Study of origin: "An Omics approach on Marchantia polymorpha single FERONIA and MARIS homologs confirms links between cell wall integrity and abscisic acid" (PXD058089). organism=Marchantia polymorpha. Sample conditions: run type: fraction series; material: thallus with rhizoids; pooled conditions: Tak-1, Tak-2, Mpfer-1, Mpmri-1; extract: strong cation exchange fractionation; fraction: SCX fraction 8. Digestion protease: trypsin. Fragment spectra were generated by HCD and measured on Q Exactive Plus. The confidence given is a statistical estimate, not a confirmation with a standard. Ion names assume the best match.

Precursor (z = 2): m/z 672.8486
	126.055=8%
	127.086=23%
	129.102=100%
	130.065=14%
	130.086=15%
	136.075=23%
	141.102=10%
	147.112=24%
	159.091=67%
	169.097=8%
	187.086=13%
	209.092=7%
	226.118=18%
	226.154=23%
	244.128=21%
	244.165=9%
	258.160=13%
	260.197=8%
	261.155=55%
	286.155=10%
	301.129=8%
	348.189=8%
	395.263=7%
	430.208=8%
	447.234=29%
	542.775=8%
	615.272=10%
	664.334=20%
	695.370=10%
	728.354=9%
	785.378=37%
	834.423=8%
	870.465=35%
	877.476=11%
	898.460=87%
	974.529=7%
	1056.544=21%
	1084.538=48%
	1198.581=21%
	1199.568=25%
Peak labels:
  147.11 y1
  261.16 y2
  447.23 y3
  615.27 b5
  728.35 b6
  785.38 b7
  898.46 b8
  1084.54 b9
  542.78 b9^2
  1198.58 b10
  129.10 y1-18
  130.09 y1-17
  244.13 y2-17
  430.21 y3-17
  870.47 a8
  1056.54 a9
  664.33 p-17^2
  301.13 WN internal
  159.09 imm W
First choice: AREEELGIWNK - secure
Mods: none
Formula: C59H93N17O19
Calculated monoisotopic mass: 1343.6834 Da
Mass error: -0.5 ppm
Protein: Ribonuclease (AXG93_1027s1120, A0A176W327)
Taxon: Marchantia polymorpha
Neutral mass: 1343.683 Da